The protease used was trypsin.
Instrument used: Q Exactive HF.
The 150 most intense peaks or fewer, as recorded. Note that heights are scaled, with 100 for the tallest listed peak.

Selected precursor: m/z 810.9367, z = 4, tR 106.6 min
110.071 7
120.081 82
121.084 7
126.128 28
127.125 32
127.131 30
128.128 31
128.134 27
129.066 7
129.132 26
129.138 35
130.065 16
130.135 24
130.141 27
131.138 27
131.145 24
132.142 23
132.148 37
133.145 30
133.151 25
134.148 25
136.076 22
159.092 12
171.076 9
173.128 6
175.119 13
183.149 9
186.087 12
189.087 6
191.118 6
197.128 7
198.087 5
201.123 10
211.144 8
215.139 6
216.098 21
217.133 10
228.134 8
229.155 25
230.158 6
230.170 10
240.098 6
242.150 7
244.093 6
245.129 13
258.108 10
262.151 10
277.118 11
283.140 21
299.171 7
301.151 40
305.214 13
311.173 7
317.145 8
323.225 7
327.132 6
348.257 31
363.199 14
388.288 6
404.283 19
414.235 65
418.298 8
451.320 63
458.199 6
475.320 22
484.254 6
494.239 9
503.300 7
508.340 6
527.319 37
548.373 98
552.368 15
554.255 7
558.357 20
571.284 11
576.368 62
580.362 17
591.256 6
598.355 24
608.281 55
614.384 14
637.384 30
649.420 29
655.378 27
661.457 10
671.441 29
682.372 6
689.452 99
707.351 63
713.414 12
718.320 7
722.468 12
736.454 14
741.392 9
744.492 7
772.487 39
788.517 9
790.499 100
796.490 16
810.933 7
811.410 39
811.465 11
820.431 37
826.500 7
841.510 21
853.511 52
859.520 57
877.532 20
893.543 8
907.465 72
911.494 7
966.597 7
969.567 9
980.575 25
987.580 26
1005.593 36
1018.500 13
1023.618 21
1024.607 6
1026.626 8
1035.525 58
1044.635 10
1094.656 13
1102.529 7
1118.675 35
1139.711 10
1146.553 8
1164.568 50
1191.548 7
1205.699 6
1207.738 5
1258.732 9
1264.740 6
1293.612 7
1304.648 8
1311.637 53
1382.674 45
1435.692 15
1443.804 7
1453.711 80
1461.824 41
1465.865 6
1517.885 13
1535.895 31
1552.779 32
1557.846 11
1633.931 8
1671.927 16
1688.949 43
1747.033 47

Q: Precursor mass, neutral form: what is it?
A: Take the m/z, subtract 1.00728, multiply what remains by 4, and you get 3239.718 Da.

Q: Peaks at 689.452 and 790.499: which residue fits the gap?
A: They sit 101.047 apart, and that matches threonine (T) (residue mass 101.048).

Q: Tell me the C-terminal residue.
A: Arginine, written R.

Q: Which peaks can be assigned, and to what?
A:
y1 +R: 175.12
y2 +S: 262.15
y3 +T: 363.20
y4 +M: 494.24
y5 +N: 608.28
y6 +V: 707.35
y7 +L: 820.43
y8 +S: 907.47
y9 +Q: 1035.53
y10 +E: 1164.57
y11 +F: 1311.64
y12 +A: 1382.67
y13 +A: 1453.71
y14 +V: 1552.78
b1 +[TMTpro]-V: 404.28
b2 +A: 475.32
b3 +T: 576.37
b4 +L: 689.45
b5 +T: 790.50
b6 +S: 877.53
b7 +Q: 1005.59
b8 +L: 1118.68
b9 +S: 1205.70
b12 +ANA: 1461.82
b14 +NL: 1688.95
y5-NH3: 591.26
y10-H2O: 1146.55
y13-H2O: 1435.69
b3-H2O: 558.36
b4-H2O: 671.44
b5-H2O: 772.49
b6-H2O: 859.52
b7-H2O: 987.58
b10-H2O: 1258.73
b12-H2O: 1443.80
b13-H2O: 1557.85
b14-NH3: 1671.93
a3: 548.37
a4: 661.46
parent++++: 810.93
TS-H2O internal: 171.08
LS-CO internal: 173.13
AN internal: 186.09
TS internal: 189.09
TL-H2O internal: 197.13
SQ-H2O internal: 198.09
LS internal: 201.12
TL internal: 215.14
SQ internal: 216.10
NL internal: 228.13
EQ-H2O internal: 240.10
QL internal: 242.15
EQ internal: 258.11
FE internal: 277.12
ANL internal: 299.17
TSQ internal: 317.15
SLVN internal: 414.24
immonium F: 120.08
whole tag: 305.21
tag reporter: 126.13
tag reporter: 127.13
tag reporter: 127.13
tag reporter: 128.13
tag reporter: 128.13
tag reporter: 129.13
tag reporter: 129.14
tag reporter: 130.14
tag reporter: 130.14
tag reporter: 131.14
tag reporter: 131.15
tag reporter: 132.14
tag reporter: 132.15
tag reporter: 133.15
tag reporter: 133.15
tag reporter: 134.15
immonium F isotope: 121.08

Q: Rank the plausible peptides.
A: [TMTpro]-VATLTSQLSANANLVAAFEQSLVNMTSR (near certain)

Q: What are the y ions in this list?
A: y1, y2, y3, y4, y5, y6, y7, y8, y9, y10, y11, y12, y13 and y14.